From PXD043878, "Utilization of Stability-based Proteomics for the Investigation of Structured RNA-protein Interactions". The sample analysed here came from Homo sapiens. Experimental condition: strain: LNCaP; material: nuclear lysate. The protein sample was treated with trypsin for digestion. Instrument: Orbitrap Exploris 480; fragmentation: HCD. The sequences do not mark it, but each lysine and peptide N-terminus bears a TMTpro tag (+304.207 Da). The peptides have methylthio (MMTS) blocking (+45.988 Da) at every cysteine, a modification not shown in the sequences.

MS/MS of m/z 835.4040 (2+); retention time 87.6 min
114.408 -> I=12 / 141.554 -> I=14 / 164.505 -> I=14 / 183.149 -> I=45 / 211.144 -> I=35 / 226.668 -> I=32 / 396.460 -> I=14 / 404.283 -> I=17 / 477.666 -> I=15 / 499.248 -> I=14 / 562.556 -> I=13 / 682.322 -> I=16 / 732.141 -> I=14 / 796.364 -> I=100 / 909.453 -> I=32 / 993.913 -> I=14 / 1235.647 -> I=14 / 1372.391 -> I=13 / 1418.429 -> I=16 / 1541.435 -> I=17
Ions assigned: 404.28 (b1) | 682.32 (b3) | 796.36 (b4) | 909.45 (b5)
Suggested sequence: VCENIPIVLCGN
Match confidence: 75%
Other contenders: n/a
Measured neutral mass: 1668.793 Da